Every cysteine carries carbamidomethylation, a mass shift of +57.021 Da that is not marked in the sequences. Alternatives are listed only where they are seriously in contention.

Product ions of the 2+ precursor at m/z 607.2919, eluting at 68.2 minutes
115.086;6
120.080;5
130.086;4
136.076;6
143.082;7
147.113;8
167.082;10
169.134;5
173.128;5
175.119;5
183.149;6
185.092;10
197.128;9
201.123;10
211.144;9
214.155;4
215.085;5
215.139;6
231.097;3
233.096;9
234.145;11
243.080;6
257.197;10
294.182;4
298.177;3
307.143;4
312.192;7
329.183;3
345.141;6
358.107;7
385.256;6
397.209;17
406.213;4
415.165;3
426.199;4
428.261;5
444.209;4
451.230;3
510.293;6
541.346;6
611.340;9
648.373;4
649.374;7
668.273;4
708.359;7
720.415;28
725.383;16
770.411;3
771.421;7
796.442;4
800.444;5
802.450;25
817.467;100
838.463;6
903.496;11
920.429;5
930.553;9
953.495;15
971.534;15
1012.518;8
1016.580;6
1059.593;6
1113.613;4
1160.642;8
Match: EMDLNTIYSK [high]
PTMs: none
Calculated monoisotopic mass: 1212.5696 Da
Mass error: -0.3 ppm
Explained intensity: 24%
Bond coverage: 8 of 9
Residues whose order the peaks leave open: E1-M2
Peak labels:
* 130.086 = y1-NH3
* 136.076 = Imm-Y
* 147.113 = y1
* 233.096 = a2
* 234.145 = y2
* 243.080 = b2-H2O
* 329.183 = internal LNT
* 358.107 = b3-H2O
* 397.209 = y3
* 444.209 = internal DLNT
* 510.293 = y4
* 611.340 = y5
* 708.359 = y6-NH3
* 725.383 = y6
* 838.463 = y7
* 953.495 = y8
Probable co-eluting peptide: AASDIAMTELPPTHPIR, charge 3, m/z 607.32; its peaks: b2 143.082, y1 175.119, b4 345.141, y3 385.256, y6 720.415, y7 817.467, y8 930.553, y9 1059.593, y10 1160.642

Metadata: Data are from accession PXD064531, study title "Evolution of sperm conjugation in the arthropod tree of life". Recorded for this sample: organism: Cuerna striata; material: spermatostyles (pooled from several males); extract: SDS-PAGE gel slice, in-gel tryptic digest; fraction: gel slice 4. Cleaved with trypsin. Analysis was carried out on Orbitrap Fusion Lumos.